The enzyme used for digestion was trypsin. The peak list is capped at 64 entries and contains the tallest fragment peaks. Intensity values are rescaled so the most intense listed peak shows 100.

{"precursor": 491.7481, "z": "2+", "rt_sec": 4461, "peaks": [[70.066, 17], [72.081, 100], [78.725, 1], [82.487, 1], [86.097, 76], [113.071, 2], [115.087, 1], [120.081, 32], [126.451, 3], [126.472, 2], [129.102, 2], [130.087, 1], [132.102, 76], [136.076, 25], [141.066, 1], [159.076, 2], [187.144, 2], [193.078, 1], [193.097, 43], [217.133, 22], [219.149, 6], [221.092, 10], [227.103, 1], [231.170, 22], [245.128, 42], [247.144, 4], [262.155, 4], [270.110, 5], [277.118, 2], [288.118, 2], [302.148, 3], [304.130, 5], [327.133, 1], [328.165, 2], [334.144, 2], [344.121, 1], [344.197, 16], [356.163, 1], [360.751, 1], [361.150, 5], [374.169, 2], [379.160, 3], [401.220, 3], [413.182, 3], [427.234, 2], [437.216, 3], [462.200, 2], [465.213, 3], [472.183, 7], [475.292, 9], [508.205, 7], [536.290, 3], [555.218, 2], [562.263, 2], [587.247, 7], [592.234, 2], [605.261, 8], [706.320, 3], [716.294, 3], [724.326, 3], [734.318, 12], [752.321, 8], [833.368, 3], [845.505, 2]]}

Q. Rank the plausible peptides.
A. GYGTEPFVL
Match probability: 98%

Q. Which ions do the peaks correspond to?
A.
70.07  imm(P)
72.08  imm(V)
86.10  imm(L/I)
120.08  imm(F)
132.10  y1
136.08  imm(Y)
141.07  internal GT-H2O
159.08  internal GT
193.10  a2
217.13  internal PF-CO
219.15  internal FV-CO
221.09  b2
227.10  internal EP
231.17  y2
245.13  internal PF
247.14  internal FV
270.11  internal GTE-H2O
288.12  internal GTE
344.20  internal PFV
356.16  internal EPF-H2O
361.15  b4-H2O
374.17  internal EPF
379.16  b4
475.29  y4
508.21  b5
587.25  b6-H2O
605.26  b6
724.33  a7
734.32  b7-H2O
752.32  b7

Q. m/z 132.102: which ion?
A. The m/z 132.102 peak is y1, meaning the last residue (L), charge 1+.

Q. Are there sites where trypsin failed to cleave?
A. None were missed.

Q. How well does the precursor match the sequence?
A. The expected m/z is 491.7477, making the error +0.9 ppm.

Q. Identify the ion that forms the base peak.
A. The signal at m/z 72.081 is annotated imm(V): the immonium ion of valine.